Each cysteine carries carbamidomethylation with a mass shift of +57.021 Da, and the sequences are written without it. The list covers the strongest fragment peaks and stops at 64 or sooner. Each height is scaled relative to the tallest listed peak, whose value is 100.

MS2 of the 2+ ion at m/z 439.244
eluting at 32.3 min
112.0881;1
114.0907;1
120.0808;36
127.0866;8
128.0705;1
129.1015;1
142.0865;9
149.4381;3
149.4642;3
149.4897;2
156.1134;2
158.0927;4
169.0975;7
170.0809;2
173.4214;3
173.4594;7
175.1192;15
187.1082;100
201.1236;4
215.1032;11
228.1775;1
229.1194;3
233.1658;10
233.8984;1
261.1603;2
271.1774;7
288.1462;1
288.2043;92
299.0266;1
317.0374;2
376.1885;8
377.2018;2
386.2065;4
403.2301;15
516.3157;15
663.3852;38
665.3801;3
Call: DVFLDLR [99%]
Modifications: none; Explained intensity: 86%; Backbone bonds with an ion: 5 of 6; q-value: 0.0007; Residues the ladder does not order: D1-V2
Labelled peaks:
175.1192	y1
288.2043	y2
403.2301	y3
516.3157	y4
663.3852	y5
215.1032	b2
158.0927	y1-NH3
271.1774	y2-NH3
386.2065	y3-NH3
187.1082	a2
201.1236	int LD-CO
229.1194	int LD
233.1658	int FL-CO
261.1603	int FL
376.1885	int FLD
112.0881	immonium R-NH3
120.0808	immonium F

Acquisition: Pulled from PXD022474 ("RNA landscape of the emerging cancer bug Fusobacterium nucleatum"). Sample species: Fusobacterium nucleatum subsp. nucleatum ATCC 23726. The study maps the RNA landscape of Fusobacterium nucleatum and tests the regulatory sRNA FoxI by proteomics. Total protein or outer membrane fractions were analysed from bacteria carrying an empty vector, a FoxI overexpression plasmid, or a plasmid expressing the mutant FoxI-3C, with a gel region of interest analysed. Sample details: strain: ATCC 23726. The proteins had been digested by trypsin. Acquired on Orbitrap Fusion with HCD.